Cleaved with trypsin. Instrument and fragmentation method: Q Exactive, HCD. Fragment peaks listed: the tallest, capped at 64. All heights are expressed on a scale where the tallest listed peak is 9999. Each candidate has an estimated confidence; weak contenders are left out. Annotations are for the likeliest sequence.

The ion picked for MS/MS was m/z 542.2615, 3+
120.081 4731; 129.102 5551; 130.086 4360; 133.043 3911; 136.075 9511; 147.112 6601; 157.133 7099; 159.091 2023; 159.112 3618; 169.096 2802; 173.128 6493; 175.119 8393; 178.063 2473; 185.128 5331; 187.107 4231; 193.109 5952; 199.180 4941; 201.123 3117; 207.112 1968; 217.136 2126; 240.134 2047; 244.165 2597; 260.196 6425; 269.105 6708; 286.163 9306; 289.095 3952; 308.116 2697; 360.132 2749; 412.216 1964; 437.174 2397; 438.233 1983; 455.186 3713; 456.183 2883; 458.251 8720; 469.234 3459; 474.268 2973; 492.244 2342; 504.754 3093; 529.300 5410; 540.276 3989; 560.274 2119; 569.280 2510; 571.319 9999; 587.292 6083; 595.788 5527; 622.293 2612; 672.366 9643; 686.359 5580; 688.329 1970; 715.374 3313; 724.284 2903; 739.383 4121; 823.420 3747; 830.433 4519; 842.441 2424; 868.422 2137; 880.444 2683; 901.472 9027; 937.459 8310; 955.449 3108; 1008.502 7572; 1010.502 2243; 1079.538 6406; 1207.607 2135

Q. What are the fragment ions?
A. 133.04 = immonium C(cam), 159.09 = immonium W, 159.11 = a2, 169.10 = b2-H2O, 175.12 = y1, 187.11 = b2, 240.13 = b3-H2O, 360.13 = int AC(cam)Q, 412.22 = y6++, 458.25 = y3, 469.23 = y8++, 504.75 = y9++, 540.28 = y10++, 569.28 = y4-H2O, 587.29 = y4, 595.79 = y11-NH3++, 686.36 = y5, 823.42 = y6, 880.44 = y7, 937.46 = y8, 1008.50 = y9, 1079.54 = y10, 1207.61 = y11

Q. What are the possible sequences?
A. VSAC(cam)QAAGGHVEPWR
Match confidence: very high, 99%

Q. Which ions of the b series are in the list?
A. b2.